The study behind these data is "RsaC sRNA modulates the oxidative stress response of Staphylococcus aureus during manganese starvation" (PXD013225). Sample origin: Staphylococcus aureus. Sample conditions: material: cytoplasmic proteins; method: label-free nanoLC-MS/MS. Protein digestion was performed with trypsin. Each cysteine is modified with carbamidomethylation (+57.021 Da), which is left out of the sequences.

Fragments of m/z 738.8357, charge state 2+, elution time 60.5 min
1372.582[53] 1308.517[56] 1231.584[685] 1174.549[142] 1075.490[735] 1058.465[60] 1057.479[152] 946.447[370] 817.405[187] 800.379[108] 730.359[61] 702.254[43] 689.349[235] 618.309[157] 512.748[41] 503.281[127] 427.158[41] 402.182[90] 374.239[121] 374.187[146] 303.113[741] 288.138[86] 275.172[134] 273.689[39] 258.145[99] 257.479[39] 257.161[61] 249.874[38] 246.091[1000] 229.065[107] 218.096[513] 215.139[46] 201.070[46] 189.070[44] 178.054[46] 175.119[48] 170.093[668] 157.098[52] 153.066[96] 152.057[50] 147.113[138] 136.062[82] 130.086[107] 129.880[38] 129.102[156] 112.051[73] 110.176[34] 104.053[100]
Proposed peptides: {"NMGVEEQADEVQK": 0.99}
Modifications: none
Elemental formula: C59H97N17O25S
Mass error: +0.4 ppm
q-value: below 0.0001
From protein: Inosine-5'-monophosphate dehydrogenase (guaB, P65169)
Location: 75-87
Order not shown by the fragments: N1-M2
Identified fragments: [(147.113, "y1"), (275.172, "y2"), (374.239, "y3"), (503.281, "y4"), (618.309, "y5"), (689.349, "y6"), (817.405, "y7"), (946.447, "y8"), (1075.490, "y9"), (1174.549, "y10"), (1231.584, "y11"), (246.091, "b2"), (303.113, "b3"), (402.182, "b4"), (129.102, "y1-H2O"), (130.086, "y1-NH3"), (257.161, "y2-H2O"), (258.145, "y2-NH3"), (800.379, "y7-NH3"), (1057.479, "y9-H2O"), (1058.465, "y9-NH3"), (229.065, "b2-NH3"), (218.096, "a2"), (374.187, "a4"), (157.098, "internal GV"), (189.070, "internal MG"), (288.138, "internal MGV"), (104.053, "M immonium")]